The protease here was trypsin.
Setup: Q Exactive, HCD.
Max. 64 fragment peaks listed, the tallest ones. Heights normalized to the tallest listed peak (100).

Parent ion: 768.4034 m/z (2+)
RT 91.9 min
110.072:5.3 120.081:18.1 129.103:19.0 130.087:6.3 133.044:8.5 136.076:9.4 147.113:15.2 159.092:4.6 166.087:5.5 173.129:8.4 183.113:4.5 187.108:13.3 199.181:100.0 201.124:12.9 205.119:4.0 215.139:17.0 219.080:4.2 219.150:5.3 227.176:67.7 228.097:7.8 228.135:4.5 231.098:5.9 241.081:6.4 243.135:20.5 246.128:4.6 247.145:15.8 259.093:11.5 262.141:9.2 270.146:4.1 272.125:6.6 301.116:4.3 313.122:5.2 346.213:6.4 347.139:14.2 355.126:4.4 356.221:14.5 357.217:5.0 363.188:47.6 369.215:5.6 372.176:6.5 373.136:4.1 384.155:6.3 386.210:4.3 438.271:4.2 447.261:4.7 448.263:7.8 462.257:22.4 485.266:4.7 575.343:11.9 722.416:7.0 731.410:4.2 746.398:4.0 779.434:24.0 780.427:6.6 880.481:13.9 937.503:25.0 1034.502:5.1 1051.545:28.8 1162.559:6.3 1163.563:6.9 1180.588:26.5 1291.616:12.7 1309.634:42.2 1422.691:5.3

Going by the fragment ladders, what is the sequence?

The precursor sits at m/z 768.4034 with charge 2+, so the neutral mass is 1534.792 Da.

y ladder, read from the C-terminal end, beginning with water plus a proton (19.018):
y1 147.113: +128.095 = K
y2 262.141: +115.028 = D
y3 363.188: +101.047 = T
y4 462.257: +99.069 = V
y5 575.343: +113.086 = L/I
y6 722.416: +147.073 = F
y7 779.434: +57.018 = G
y8 880.481: +101.047 = T
y9 937.503: +57.022 = G
y10 1051.545: +114.042 = N
y11 1180.588: +129.043 = E
y12 1309.634: +129.046 = E
How far from the last y ion to MH+? 226.17 = tentatively L/I + L/I

b series, reading in from the N-terminus, initial value a proton (1.007):
b2 227.176: +226.169 = tentatively L/I + L/I
b3 356.221: +129.045 = E
b4 485.266: +129.045 = E

Sequence with mass gaps: <gap 226.169>EENGTGFLVTDK. L is written for L/I.

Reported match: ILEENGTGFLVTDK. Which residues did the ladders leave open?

The gap of 226.169 is IL, calculated 226.168.
Its calculated mass is 1534.788 Da, and the precursor gives 1534.792.

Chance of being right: 99%
Marked peaks: 120.081 (immonium F), 129.103 (y1-H2O+), 130.087 (y1-NH3+), 147.113 (y1+), 173.129 (internal VT-CO), 183.113 (internal VT-H2O), 199.181 (a2+), 201.124 (internal VT), 215.139 (internal LE-CO), 227.176 (b2+), 231.098 (internal EE-CO), 241.081 (internal EE-H2O), 243.135 (internal LE), 259.093 (internal EE), 262.141 (y2+), 301.116 (internal ENG), 355.126 (internal EEN-H2O), 356.221 (b3+), 363.188 (y3+), 372.176 (internal LEE), 373.136 (internal EEN), 462.257 (y4+), 485.266 (b4+), 575.343 (y5+), 722.416 (y6+), 779.434 (y7+), 880.481 (y8+), 937.503 (y9+), 1051.545 (y10+), 1163.563 (y11-NH3+), 1180.588 (y11+), 1291.616 (y12-H2O+), 1309.634 (y12+)